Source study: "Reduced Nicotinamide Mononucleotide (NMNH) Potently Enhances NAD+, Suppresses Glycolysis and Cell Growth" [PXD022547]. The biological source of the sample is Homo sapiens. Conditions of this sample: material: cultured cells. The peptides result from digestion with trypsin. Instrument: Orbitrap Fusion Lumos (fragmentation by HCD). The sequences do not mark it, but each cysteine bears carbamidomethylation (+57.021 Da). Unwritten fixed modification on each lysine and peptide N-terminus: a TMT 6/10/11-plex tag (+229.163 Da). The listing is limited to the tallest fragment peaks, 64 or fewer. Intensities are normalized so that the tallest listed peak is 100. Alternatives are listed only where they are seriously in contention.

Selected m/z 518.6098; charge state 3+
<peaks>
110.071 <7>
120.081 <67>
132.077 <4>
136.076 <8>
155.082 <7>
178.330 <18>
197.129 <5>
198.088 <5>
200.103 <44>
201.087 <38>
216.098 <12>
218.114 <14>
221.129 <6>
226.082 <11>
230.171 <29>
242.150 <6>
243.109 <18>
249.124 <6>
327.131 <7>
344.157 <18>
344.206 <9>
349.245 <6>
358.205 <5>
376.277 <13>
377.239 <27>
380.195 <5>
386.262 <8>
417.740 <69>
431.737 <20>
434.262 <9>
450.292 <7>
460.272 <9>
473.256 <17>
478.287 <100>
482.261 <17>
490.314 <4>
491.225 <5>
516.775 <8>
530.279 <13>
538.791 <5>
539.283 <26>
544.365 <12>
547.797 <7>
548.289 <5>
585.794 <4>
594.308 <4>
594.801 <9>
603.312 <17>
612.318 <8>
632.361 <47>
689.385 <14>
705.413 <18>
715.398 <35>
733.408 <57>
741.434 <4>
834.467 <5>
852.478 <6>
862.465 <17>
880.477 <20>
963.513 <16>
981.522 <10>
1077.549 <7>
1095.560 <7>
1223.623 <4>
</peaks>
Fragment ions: 120.081: Imm-F, 155.082: internal PG, 198.088: internal TN-H2O, 200.103: y2-H2O, 201.087: y2-NH3, 216.098: internal TN, 218.114: y2, 221.129: internal TF-CO, 230.171: intact tag, 242.150: internal QI, 243.109: internal NQ, 249.124: internal TF, 344.157: internal TNQ, 349.245: a1, 377.239: b1, 450.292: a2, 460.272: b2-H2O, 478.287: b2, 491.225: internal FTNQ, 632.361: b4, 705.413: a5, 715.398: b5-H2O, 733.408: b5, 852.478: a6, 862.465: b6-H2O, 880.477: b6, 963.513: b7-H2O, 981.522: b7, 1077.549: b8-H2O, 1095.560: b8, 1223.623: b9
Best hit: FTPGTFTNQIQA
Est. probability: 99%
Other possibilities: none found
Molecular formula: C68[13C]4H109N16[15N]O21
Theoretical neutral mass: 1552.8088 Da
Matched intensity: 64%
Bonds covered: 9 of 11
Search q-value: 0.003